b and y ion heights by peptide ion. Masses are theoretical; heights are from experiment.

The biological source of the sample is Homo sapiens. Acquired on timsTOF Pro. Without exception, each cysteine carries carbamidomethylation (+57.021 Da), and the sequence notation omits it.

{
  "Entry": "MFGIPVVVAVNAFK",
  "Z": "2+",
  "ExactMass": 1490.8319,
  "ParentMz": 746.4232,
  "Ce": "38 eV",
  "peak_list": [[336.138, 100, "b3"], [748.435, 91, "y7"], [1043.625, 86, "y10"], [847.504, 67, "y8"], [649.367, 57, "y6"], [279.116, 49, "b2"], [479.261, 48, "y4"], [449.222, 47, "b4"], [578.330, 43, "y5"], [645.343, 38, "b6"], [546.274, 34, "b5"], [946.572, 33, "y9"], [914.517, 31, "b9"], [365.218, 25, "y3"], [1213.730, 20, "y12"], [1360.799, 19, "y13"], [843.480, 9, "b8"]]
}

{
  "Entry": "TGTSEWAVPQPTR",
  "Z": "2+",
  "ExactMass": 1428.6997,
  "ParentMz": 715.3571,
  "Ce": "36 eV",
  "peak_list": [[598.331, 100, "y5"], [662.278, 51, "b6"], [373.219, 48, "y3"], [954.516, 36, "y8"], [697.399, 34, "y6"], [768.436, 34, "y7"], [733.315, 33, "b7"], [1057.495, 27, "b10"], [476.199, 24, "b5"], [832.384, 22, "b8"]]
}

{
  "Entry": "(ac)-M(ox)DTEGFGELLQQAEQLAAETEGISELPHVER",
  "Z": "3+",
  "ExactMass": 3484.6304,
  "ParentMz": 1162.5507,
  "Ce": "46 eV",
  "peak_list": [[592.192, 100, "b5"], [535.170, 94, "b4"], [1168.080, 85, "y21 2+"], [739.260, 83, "b6"], [1374.196, 72, "y25 2+"], [406.128, 72, "b3"], [483.754, 61, "y8 2+"], [637.342, 59, "y5"], [1038.408, 57, "b9"], [1476.241, 56, "y27 2+"], [819.410, 55, "y15 2+"], [1281.164, 53, "y23 2+"], [796.282, 52, "b7"], [1040.021, 50, "y19 2+"], [1104.051, 50, "y20 2+"], [403.230, 48, "y3"], [750.426, 44, "y6"], [966.500, 44, "y8"], [925.324, 44, "b8"], [305.080, 39, "b2"], [875.952, 39, "y16 2+"], [568.807, 35, "y10 2+"], [683.852, 33, "y12 2+"], [1004.503, 32, "y18 2+"], [1447.730, 31, "y26 2+"], [1151.493, 30, "b10"], [783.892, 28, "y14 2+"], [540.289, 28, "y4"], [1136.606, 27, "y10"], [1345.685, 27, "y24 2+"], [1366.696, 26, "y12"], [1079.584, 24, "y9"], [748.373, 23, "y13 2+"], [939.981, 23, "y17 2+"], [1495.739, 22, "y13"], [633.328, 21, "y11 2+"], [1265.648, 21, "y11"], [1224.622, 21, "y22 2+"], [1279.551, 19, "b11"], [879.468, 15, "y7"], [540.296, 10, "y9 2+"]]
}

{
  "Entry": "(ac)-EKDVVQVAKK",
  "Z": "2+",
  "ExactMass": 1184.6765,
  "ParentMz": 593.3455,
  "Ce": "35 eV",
  "peak_list": [[771.509, 100, "y7"], [672.440, 59, "y6"], [514.251, 41, "b4"], [275.208, 26, "y2"], [300.155, 22, "b2"], [415.182, 20, "b3"], [445.313, 13, "y4"]]
}

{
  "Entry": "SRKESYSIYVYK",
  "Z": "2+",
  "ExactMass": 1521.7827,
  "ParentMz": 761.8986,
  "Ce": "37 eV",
  "peak_list": [[409.245, 100, "y3"], [951.489, 62, "b8"], [838.405, 60, "b7"], [310.176, 51, "y2"], [588.310, 40, "b5"], [1213.621, 33, "b10"], [1114.553, 22, "b9"], [1279.657, 11, "y10"]]
}

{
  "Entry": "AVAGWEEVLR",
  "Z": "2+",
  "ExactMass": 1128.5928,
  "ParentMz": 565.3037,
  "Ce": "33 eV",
  "peak_list": [[888.457, 100, "y7"], [645.357, 82, "y5"], [959.495, 65, "y8"], [387.271, 46, "y3"], [516.314, 44, "y4"], [831.436, 31, "y6"], [1058.563, 23, "y9"]]
}

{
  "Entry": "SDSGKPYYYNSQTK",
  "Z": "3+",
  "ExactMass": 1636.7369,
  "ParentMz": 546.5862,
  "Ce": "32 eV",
  "peak_list": [[903.421, 100, "y7"], [646.320, 80, "y10 2+"], [588.254, 56, "b10 2+"], [577.294, 53, "y5"], [718.346, 51, "y12 2+"], [735.331, 49, "b7"], [376.219, 47, "y3"], [898.394, 47, "b8"], [740.357, 40, "y6"], [1163.537, 34, "y9"], [1066.484, 31, "y8"], [463.251, 29, "y4"], [775.860, 15, "y13 2+"], [1390.591, 5, "b12"]]
}

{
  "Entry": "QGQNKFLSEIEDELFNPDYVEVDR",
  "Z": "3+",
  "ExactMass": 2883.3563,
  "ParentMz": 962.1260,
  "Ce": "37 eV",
  "peak_list": [[946.955, 100, "b16 2+"], [759.857, 97, "b13 2+"], [496.738, 86, "y8 2+"], [516.759, 59, "b9 2+"], [1184.061, 54, "b20 2+"], [573.301, 53, "b10 2+"], [780.389, 50, "y6"], [992.468, 47, "y8"], [816.399, 44, "b14 2+"], [1106.511, 43, "y9"], [1145.595, 39, "b10"], [748.357, 39, "y12 2+"], [553.759, 38, "y9 2+"], [617.325, 38, "y5"], [889.933, 38, "b15 2+"], [1253.580, 37, "y10"], [389.214, 35, "y3"], [1274.638, 34, "b11"], [1298.116, 33, "b22 2+"], [637.822, 33, "b11 2+"], [695.336, 33, "b12 2+"], [895.416, 33, "y7"], [518.257, 28, "y4"], [1495.706, 24, "y12"], [995.481, 23, "b17 2+"], [627.293, 19, "y10 2+"], [1366.664, 16, "y11"], [703.352, 15, "b6"], [1032.511, 15, "b9"], [816.436, 13, "b7"], [903.468, 5, "b8"], [1134.526, 5, "b19 2+"]]
}

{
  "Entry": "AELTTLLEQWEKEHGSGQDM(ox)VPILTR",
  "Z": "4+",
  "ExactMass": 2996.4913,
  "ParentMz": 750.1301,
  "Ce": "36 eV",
  "peak_list": [[1128.539, 100, "y19 2+"], [599.388, 68, "y5"], [300.197, 56, "y5 2+"], [1185.081, 55, "y20 2+"], [698.456, 52, "y6"], [645.330, 40, "y12 2+"], [1077.011, 39, "b19 2+"], [1150.529, 37, "b20 2+"], [629.350, 31, "b6"], [999.989, 30, "y17 2+"], [960.518, 28, "y8"], [389.251, 27, "y3"], [415.219, 25, "b4"], [1200.063, 21, "b21 2+"], [1314.658, 19, "b11"], [502.335, 18, "y4"], [845.491, 15, "y7"]]
}